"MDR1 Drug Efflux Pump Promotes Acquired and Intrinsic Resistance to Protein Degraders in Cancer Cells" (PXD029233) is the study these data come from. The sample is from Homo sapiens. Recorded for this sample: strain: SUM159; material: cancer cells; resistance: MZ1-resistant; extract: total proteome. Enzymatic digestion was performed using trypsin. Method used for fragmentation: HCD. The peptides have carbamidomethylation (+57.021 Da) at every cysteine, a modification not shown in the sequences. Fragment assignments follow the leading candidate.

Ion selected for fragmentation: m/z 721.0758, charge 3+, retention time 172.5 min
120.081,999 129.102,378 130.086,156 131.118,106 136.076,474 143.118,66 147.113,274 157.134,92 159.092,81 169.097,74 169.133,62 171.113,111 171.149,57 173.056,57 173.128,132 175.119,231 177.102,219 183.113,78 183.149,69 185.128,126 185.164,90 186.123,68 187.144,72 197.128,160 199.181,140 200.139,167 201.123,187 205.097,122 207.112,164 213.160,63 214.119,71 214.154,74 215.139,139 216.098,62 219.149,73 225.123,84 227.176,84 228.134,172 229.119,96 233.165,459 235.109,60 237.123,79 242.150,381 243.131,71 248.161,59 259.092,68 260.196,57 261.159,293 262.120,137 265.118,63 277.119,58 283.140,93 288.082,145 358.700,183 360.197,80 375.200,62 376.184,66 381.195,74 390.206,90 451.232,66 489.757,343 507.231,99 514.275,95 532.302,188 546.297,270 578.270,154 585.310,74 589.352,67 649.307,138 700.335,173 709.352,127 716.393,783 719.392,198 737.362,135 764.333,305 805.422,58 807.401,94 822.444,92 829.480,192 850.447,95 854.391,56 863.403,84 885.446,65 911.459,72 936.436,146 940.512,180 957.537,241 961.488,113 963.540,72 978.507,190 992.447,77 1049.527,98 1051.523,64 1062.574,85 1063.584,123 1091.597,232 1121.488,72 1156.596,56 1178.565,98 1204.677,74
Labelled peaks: 147.113 (y1+ +K), 248.161 (y2+ +T), 716.393 (y7+), 358.700 (y7++), 829.480 (y8+ +L), 957.537 (y9+ +Q), 242.150 (b2+ +LQ), 589.352 (b5+ +PHL), 978.507 (b8+ +LEM(+15.99)), 489.757 (b8++), 1091.597 (b9+ +L), 546.297 (b9++), 1204.677 (b10+ +I), 129.102 (y1-H2O+), 130.086 (y1-NH3+), 940.512 (y9-NH3+), 225.123 (b2-NH3+), 961.488 (b8-NH3+), 214.154 (a2+), 283.140 (internal-PAN), 737.362 (internal-PHLLEM(+15.99))
Proposed sequence: LQPHLLEM(+15.99)LIQLPANSVTK (prob. 99%)
Modified residues: oxidation on M8
Elemental formula: C97H165N25O28S
Theoretical neutral mass: 2160.1977 Da
Explained intensity: 31%
Bonds covered: 9 of 18
Protein match: GPI-anchor transamidase component PIGT (PIGT, Q969N2)
Location: 423-441
Measured neutral mass: 2160.206 Da
Residues whose order the peaks leave open: L1-Q2, P3-L5, L6-M8, P13-V17